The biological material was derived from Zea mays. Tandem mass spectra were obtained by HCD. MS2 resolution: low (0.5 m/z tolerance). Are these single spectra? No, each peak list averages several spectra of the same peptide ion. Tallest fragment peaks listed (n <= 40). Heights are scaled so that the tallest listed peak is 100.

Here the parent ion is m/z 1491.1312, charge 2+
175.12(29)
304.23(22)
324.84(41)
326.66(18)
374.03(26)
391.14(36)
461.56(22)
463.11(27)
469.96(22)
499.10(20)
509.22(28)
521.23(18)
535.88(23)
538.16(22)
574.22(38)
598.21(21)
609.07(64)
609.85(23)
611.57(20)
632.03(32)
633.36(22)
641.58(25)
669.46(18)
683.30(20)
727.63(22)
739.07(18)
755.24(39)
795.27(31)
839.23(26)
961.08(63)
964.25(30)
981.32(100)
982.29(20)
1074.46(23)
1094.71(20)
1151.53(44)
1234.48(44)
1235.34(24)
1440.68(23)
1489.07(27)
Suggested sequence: EEEEDM[+15.9949]EALLDTYVM[+15.9949]GIGEADAFSER
Assignment confidence: fairly confident, 90%
Calculated mass: 2980.2478 Da; Intensity explained: 50%; Bonds covered: 10 of 25; Stretches of unproven order: E1-D5, M6-M15, G18-E19, A20-D21
Labelled peaks:
* 175.12 = y1
* 304.23 = y2
* 374.03 = y3-NH3
* 391.14 = y3
* 499.10 = b4-H2O
* 521.23 = y4-NH3
* 538.16 = y4
* 609.07 = y5
* 632.03 = b5
* 795.27 = y7
* 961.08 = b8-H2O
* 964.25 = y9-NH3
* 981.32 = y9
* 982.29 = y9 M+1
* 1074.46 = b9-H2O
* 1094.71 = y10
* 1151.53 = y11